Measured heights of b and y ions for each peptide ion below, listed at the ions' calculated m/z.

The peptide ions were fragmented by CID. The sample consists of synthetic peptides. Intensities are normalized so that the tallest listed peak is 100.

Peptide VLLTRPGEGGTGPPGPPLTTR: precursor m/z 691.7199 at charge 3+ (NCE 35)
213.160 3 b(2)
326.244 2 b(3)
342.706 6 y(6) 2+
377.214 3 y(3)
419.743 3 y(8) 2+
427.292 2 b(4)
468.269 100 y(9) 2+
496.780 15 y(10) 2+
541.304 4 b(11) 2+
547.304 4 y(11) 2+
569.814 18 b(12) 2+
575.814 2 y(12) 2+
583.393 36 b(5)
587.351 4 y(5)
604.325 5 y(13) 2+
618.341 20 b(13) 2+
666.867 4 b(14) 2+
668.846 2 y(14) 2+
680.445 2 b(6)
684.404 19 y(6)
737.467 7 b(7)
741.425 6 y(7)
743.904 1 b(16) 2+
745.884 57 y(16) 2+
823.934 9 y(17) 2+
838.478 36 y(8)
848.973 3 b(18) 2+
866.509 6 b(8)
874.458 19 y(18) 2+
899.497 2 b(19) 2+
923.531 2 b(9)
931.000 60 y(19) 2+
935.531 19 y(9)
950.020 2 b(20) 2+
980.552 3 b(10)
987.542 2 y(20) 2+
992.552 4 y(10)
1081.600 11 b(11)
1138.621 32 b(12)
1389.749 1 b(15)

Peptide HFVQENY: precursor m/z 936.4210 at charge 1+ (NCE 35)
285.135 28 b(2)
296.124 2 y(2)
384.203 25 b(3)
425.167 9 y(3)
512.262 44 b(4)
553.225 15 y(4)
641.304 91 b(5)
652.294 24 y(5)
755.347 100 b(6)
799.362 10 y(6)

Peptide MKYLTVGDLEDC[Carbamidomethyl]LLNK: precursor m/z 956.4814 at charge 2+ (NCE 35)
374.240 6 y(3)
423.206 9 b(3)
454.731 3 b(8) 2+
487.324 6 y(4)
502.758 6 y(8) 2+
511.273 3 b(9) 2+
536.290 12 b(4)
560.271 6 y(9) 2+
575.794 9 b(10) 2+
588.782 15 y(10) 2+
633.308 15 b(11) 2+
637.338 12 b(5)
638.316 6 y(11) 2+
647.354 27 y(5)
713.323 9 b(12) 2+
736.406 36 b(6)
745.382 6 y(13) 2+
762.381 18 y(6)
769.865 12 b(13) 2+
793.428 15 b(7)
826.407 18 b(14) 2+
883.429 52 b(15) 2+
890.961 27 y(15) 2+
891.424 36 y(7)
908.455 36 b(8)
1004.508 27 y(8)
1021.539 9 b(9)
1119.535 12 y(9)
1150.581 18 b(10)
1176.557 100 y(10)
1265.608 21 b(11)
1275.625 42 y(11)
1376.673 36 y(12)
1425.639 9 b(12)
1489.757 6 y(13)
1538.723 9 b(13)
1651.807 12 b(14)
1652.820 33 y(14)
1765.850 9 b(15)

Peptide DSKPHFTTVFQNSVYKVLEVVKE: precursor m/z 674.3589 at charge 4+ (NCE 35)
276.155 11 y(2)
283.140 2 b(5) 2+
356.674 9 b(6) 2+
375.224 5 y(3)
407.198 8 b(7) 2+
408.247 4 y(7) 2+
430.216 1 b(11) 3+
431.587 3 y(11) 3+
457.722 7 b(8) 2+
472.295 2 y(8) 2+
474.292 7 y(4)
497.241 2 b(13) 3+
507.256 12 b(9) 2+
512.287 2 y(13) 3+
530.263 2 b(14) 3+
553.826 9 y(9) 2+
561.310 11 y(14) 3+
565.273 19 b(5)
580.790 6 b(10) 2+
584.618 3 b(15) 3+
594.333 4 y(15) 3+
603.335 19 y(5)
627.316 4 b(16) 3+
628.016 3 y(16) 3+
644.820 8 b(11) 2+
646.877 20 y(11) 2+
660.339 19 b(17) 3+
698.034 5 b(18) 3+
701.841 6 b(12) 2+
703.898 24 y(12) 2+
710.721 4 y(18) 3+
712.341 5 b(6)
716.419 10 y(6)
741.048 13 b(19) 3+
745.357 9 b(13) 2+
756.407 3 y(19) 3+
767.927 30 y(13) 2+
774.071 19 b(20) 3+
788.758 29 y(20) 3+
794.891 7 b(14) 2+
807.093 7 b(21) 3+
813.389 4 b(7)
815.487 14 y(7)
831.456 15 y(21) 3+
841.462 100 y(14) 2+
849.792 7 b(22) 3+
860.467 5 y(22) 3+
876.423 12 b(15) 2+
890.996 31 y(15) 2+
914.437 4 b(8)
940.471 7 b(16) 2+
941.520 53 y(16) 2+
943.582 7 y(8)
990.005 12 b(17) 2+
992.044 37 y(17) 2+
1013.505 6 b(9)
1046.547 5 b(18) 2+
1065.578 5 y(18) 2+
1106.646 5 y(9)
1111.068 19 b(19) 2+
1160.573 24 b(10)
1210.136 4 b(21) 2+
1406.789 3 y(12)

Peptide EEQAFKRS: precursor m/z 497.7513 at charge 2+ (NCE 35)
262.151 27 y(2)
368.709 100 y(6) 2+
390.246 45 y(3)
433.230 36 y(7) 2+
445.230 64 b(7) 2+
537.314 45 y(4)
608.352 55 y(5)
736.410 27 y(6)

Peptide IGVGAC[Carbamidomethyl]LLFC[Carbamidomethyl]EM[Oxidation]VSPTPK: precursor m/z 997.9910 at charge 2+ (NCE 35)
345.213 2 y(3)
398.240 2 b(5)
442.266 22 y(4)
529.298 37 y(5)
558.270 7 b(6)
628.366 10 y(6)
671.354 17 b(7)
775.402 13 y(7)
784.439 22 b(8)
799.375 4 y(13) 2+
834.893 2 y(14) 2+
863.404 8 y(15) 2+
904.444 18 y(8)
912.938 25 y(16) 2+
931.507 19 b(9)
941.449 6 y(17) 2+
1064.475 54 y(9)
1091.538 7 b(10)
1211.543 100 y(10)
1220.580 6 b(11)
1324.628 41 y(11)
1367.616 5 b(12)
1437.712 17 y(12)
1466.684 30 b(13)
1553.716 22 b(14)
1597.742 13 y(13)
1668.779 2 y(14)
1725.801 2 y(15)
1751.817 10 b(16)

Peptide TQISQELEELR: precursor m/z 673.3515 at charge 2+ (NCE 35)
230.114 5 b(2)
343.198 18 b(3)
417.246 39 y(3)
430.230 11 b(4)
502.256 2 y(8) 2+
546.288 82 y(4)
558.798 5 y(9) 2+
659.372 7 y(5)
687.331 2 b(6)
788.415 2 y(6)
800.415 20 b(7)
929.457 16 b(8)
1003.505 100 y(8)
1171.584 11 b(10)